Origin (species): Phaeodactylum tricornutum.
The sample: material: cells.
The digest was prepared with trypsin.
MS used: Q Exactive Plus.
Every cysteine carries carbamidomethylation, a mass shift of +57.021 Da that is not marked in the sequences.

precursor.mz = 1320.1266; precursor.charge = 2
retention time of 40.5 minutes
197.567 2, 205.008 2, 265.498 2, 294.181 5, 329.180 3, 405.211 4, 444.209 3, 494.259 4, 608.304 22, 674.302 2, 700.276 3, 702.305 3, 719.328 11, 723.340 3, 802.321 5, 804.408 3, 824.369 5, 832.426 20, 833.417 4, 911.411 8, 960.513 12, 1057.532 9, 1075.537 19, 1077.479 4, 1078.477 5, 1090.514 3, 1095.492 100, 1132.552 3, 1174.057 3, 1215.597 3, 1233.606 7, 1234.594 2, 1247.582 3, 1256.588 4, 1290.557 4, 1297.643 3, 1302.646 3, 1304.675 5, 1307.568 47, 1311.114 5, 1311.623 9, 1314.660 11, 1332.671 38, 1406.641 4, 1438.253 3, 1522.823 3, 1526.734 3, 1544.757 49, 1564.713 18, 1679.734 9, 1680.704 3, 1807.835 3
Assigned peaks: 294.181 y2; 494.259 y4; 608.304 y5; 723.340 y6; 824.369 y7; 911.411 y8; 1095.492 y10; 1307.568 y12; 1406.641 y13; 1564.713 y15; 1679.734 y16; 1807.835 y17; 329.180 b3; 444.209 b4; 719.328 b6; 832.426 b7; 960.513 b8; 1075.537 b9; 1132.552 b10; 1233.606 b11; 1332.671 b12; 1544.757 b14; 405.211 y3-H2O; 1077.479 y10-H2O; 1078.477 y10-NH3; 1290.557 y12-NH3; 1247.582 y23-NH3(2+); 702.305 b6-NH3; 1057.532 b9-H2O; 1215.597 b11-H2O; 1314.660 b12-H2O; 1526.734 b14-H2O; 1304.675 a12; 1311.114 p-H2O(2+); 1311.623 p-NH3(2+)
Assignment: KAEDQFLKDGTVPDPSSTDNAEFK (secure, 99%)
Modified residues: none
Backbone bonds with an ion: 16 of 23
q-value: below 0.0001
Species: Phaeodactylum tricornutum
Precursor neutral mass: 2638.239 Da
Order not fixed by the main ion series: K1-E3, Q5-F6, P13-D14, P15-S16, A21-E22, F23-K24